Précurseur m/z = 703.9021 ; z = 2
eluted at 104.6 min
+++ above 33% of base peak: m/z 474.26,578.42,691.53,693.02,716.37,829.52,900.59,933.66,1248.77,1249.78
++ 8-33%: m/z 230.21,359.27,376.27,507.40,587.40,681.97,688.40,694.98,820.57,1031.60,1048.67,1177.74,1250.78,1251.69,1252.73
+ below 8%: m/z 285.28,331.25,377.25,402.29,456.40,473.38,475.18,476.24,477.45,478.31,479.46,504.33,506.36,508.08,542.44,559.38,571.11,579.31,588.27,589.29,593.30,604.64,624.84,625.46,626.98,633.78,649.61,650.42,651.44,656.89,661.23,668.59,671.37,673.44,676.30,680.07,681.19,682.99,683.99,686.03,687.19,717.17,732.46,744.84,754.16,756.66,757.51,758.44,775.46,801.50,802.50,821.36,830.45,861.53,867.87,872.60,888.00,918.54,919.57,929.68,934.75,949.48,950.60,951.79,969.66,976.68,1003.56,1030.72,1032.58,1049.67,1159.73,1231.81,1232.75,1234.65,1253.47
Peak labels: 376.27 y_1, 507.40 y_2, 578.42 y_3, 691.53 y_4, 820.57 y_5, 933.66 y_6, 1048.67 y_7, 359.27 b_1, 474.26 b_2, 587.40 b_3, 716.37 b_4, 829.52 b_5, 900.59 b_6, 1031.60 b_7, 802.50 y_5-H2O, 1030.72 y_7-H2O, 331.25 a_1, 559.38 a_3, 688.40 a_4, 801.50 a_5, 872.60 a_6, 1003.56 a_7, 694.98 p-H2O^2, 377.25 y_1 13C, 475.18 b_2 13C, 579.31 y_3 13C, 588.27 b_3 13C, 830.45 b_5 13C, 934.75 y_6 13C, 1032.58 b_7 13C, 1049.67 y_7 13C
Proposed peptide: [TMT6plex]-EDLELAMK[TMT6plex] (confident, 99%)
Mods: a TMT 6/10/11-plex tag on the N-terminus and a TMT 6/10/11-plex tag on K8
Theoretical neutral mass: 1405.7892 Da
Bond coverage: 7 of 7
Taxon: Homo sapiens

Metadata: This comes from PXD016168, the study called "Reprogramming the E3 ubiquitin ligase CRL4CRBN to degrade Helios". The sample derives from Homo sapiens. Conditions of this sample: run type: fraction series; strain: Jurkat; material: cells; health: T-cell acute lymphoblastic leukemia cell line; time: 4 hours; tmt channels: vehicle (DMSO) x3, ALV1 1 µM, ALV2 1 µM; fraction: 15. The sample was digested using trypsin. Setup: Orbitrap Fusion Lumos, CID. Fragment masses are of low resolution, good to about 0.5 m/z.